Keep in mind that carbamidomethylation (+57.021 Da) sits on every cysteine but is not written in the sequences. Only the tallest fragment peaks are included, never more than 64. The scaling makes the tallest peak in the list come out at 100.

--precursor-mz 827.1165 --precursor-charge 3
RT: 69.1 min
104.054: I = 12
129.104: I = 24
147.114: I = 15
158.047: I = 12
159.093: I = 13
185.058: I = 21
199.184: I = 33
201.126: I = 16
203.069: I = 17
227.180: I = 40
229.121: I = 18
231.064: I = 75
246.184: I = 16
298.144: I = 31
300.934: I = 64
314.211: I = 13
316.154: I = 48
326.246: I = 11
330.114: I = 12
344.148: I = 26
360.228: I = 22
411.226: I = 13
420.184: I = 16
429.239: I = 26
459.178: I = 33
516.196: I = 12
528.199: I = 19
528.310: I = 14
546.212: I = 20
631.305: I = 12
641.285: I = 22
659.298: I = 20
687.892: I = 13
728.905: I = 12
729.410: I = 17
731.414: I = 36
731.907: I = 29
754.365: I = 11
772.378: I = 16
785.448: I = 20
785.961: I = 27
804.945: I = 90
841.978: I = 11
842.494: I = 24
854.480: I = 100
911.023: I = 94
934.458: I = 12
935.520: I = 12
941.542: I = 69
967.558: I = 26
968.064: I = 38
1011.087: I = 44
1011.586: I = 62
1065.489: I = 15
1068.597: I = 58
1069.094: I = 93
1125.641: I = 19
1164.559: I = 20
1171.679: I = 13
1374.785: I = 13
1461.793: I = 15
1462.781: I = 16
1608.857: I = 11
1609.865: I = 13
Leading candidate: N[Deamidated]DIDSLLVFSGFTKPEELLNVK (very high, 99%)
Calculated monoisotopic mass: 2478.2894 Da
Error: +15.4 ppm
Bonds covered: 13 of 21
From protein: TIGR01457 family HAD-type hydrolase (CKN69_05325, A0A5F0N1U8)
Protein positions: 218-239
Neutral mass: 2478.328 Da
Residues whose order the peaks leave open: N1-D2, G11-K14, P15-L19
Peaks accounted for: 129.104 -> y1-18, 147.114 -> y1, 199.184 -> internal-LL-28, 201.126 -> internal-SL, 203.069 -> a2, 227.180 -> internal-LL, 229.121 -> internal-DI, 231.064 -> b2, 246.184 -> y2, 314.211 -> internal-SLL, 316.154 -> a3, 326.246 -> internal-LLV, 344.148 -> b3, 360.228 -> y3, 429.239 -> internal-IDSL, 459.178 -> b4, 528.199 -> b5-18, 546.212 -> b5, 631.305 -> a6, 641.285 -> b6-18, 659.298 -> b6, 687.892 -> y12(2+), 731.414 -> y13(2+), 754.365 -> b7-18, 772.378 -> b7, 804.945 -> y14(2+), 854.480 -> y15(2+), 911.023 -> y16(2+), 941.542 -> y8, 967.558 -> y17(2+), 968.064 -> y17(2+)+i, 1011.087 -> y18(2+), 1011.586 -> y18(2+)+i, 1068.597 -> y19(2+), 1069.094 -> y19(2+)+i, 1374.785 -> y12

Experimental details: Sample details: material: bacterial cells; medium: meat simulation medium; time: exponential growth phase. The sample was digested using trypsin. The mass spectrometer used was Q Exactive HF-X, with HCD as the fragmentation method.